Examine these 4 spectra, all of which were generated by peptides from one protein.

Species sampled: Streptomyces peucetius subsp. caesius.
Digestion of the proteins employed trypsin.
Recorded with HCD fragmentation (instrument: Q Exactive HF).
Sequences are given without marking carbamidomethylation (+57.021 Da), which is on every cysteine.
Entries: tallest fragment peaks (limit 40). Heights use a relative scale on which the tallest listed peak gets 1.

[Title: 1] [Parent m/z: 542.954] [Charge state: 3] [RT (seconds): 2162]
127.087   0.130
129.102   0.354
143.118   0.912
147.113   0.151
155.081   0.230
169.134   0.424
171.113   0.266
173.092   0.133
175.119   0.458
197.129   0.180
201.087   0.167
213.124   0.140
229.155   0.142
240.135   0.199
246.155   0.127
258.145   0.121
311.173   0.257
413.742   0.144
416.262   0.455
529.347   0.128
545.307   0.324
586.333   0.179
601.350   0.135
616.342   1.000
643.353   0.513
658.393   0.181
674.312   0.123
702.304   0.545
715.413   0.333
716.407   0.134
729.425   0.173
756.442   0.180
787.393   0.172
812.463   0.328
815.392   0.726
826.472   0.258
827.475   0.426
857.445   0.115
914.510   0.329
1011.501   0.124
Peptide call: TGEREELPVAEAVAR - 0.99
Peak annotations: 175.119 (y1) | 246.155 (y2) | 416.262 (y4) | 545.307 (y5) | 616.342 (y6) | 715.413 (y7) | 812.463 (y8) | 702.304 (b6) | 815.392 (b7) | 1011.501 (b9) | 674.312 (a6) | 787.393 (a7)
Further peaks fit a co-eluting peptide: VASPAEVIAAR (2+, m/z 542.31): 171.113 (b2) | 258.145 (b3) | 529.347 (y5) | 658.393 (y6) | 729.425 (y7)

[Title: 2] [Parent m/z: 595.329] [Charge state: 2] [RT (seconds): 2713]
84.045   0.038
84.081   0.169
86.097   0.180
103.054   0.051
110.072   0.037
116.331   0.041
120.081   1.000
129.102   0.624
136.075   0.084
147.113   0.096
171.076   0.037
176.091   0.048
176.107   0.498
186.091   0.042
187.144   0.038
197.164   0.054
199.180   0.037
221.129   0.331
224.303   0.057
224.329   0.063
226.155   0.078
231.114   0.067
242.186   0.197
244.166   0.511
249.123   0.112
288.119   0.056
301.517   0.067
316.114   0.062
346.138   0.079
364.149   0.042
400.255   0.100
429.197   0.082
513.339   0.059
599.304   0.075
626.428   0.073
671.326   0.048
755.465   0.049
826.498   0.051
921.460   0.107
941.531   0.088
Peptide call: FTDAELIGVPK - 0.99
Peak annotations: 147.113 (y1) | 244.166 (y2) | 400.255 (y4) | 513.339 (y5) | 626.428 (y6) | 755.465 (y7) | 826.498 (y8) | 941.531 (y9) | 249.123 (b2) | 364.149 (b3) | 129.102 (y1-H2O) | 226.155 (y2-H2O) | 231.114 (b2-H2O) | 346.138 (b3-H2O) | 221.129 (a2) | 288.119 (int TDA) | 316.114 (int DAE) | 429.197 (int DAEL) | 84.045 (imm(E-H2O)) | 84.081 (imm(K-NH3)) | 86.097 (imm(L/I)) | 120.081 (imm(F))

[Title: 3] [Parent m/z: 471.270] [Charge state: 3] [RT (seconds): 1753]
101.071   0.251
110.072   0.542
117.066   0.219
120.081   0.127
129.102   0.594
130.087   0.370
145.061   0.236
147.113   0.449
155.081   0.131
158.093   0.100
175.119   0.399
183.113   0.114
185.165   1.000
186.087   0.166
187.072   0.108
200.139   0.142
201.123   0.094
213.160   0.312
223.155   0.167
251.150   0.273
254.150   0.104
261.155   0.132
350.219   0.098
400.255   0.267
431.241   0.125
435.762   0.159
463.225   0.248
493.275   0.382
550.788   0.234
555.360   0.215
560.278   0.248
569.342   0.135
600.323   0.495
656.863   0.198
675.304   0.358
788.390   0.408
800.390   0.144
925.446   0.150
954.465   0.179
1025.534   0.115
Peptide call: VLVDDRAGVSPGVK - 0.99
Peak annotations: 147.113 (y1) | 400.255 (y4) | 435.762 (y9(2+)) | 493.275 (y10(2+)) | 550.788 (y11(2+)) | 600.323 (y12(2+)) | 656.863 (y13(2+)) | 213.160 (b2) | 129.102 (y1-H2O) | 130.087 (y1-NH3) | 185.165 (a2) | 254.150 (int PGV)

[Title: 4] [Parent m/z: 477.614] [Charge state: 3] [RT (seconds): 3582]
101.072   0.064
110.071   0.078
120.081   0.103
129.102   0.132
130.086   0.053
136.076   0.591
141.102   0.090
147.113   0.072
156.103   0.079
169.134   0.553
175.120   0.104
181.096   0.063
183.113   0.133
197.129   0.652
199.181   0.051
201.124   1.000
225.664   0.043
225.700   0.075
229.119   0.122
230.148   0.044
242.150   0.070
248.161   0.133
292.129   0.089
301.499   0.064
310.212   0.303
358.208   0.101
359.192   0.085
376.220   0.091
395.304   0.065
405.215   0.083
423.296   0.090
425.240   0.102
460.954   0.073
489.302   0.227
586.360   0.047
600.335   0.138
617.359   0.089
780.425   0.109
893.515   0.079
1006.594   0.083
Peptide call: DLPVILYQIQTK - 0.99
Peak annotations: 147.113 (y1) | 248.161 (y2) | 376.220 (y3) | 489.302 (y4) | 617.359 (y5) | 780.425 (y6) | 893.515 (y7) | 1006.594 (y8) | 229.119 (b2) | 425.240 (b4) | 129.102 (y1-H2O) | 130.086 (y1-NH3) | 230.148 (y2-H2O) | 358.208 (y3-H2O) | 359.192 (y3-NH3) | 600.335 (y5-NH3) | 201.124 (a2) | 169.134 (int PV-CO) | 197.129 (int PV) | 242.150 (int QI) | 292.129 (int YQ) | 310.212 (int LPV) | 405.215 (int LYQ) | 423.296 (int LPVI) | 586.360 (int PVILY) | 101.072 (imm(Q)) | 136.076 (imm(Y))

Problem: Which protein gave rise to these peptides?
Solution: Proline--tRNA ligase (proS, A0ABY6IFW4).

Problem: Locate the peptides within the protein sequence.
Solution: DLPVILYQIQTK (131-142), VLVDDRAGVSPGVK (503-516), FTDAELIGVPK (517-527), TGEREELPVAEAVAR (547-561).

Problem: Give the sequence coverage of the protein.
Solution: 9% coverage, from 52 of 564 residues.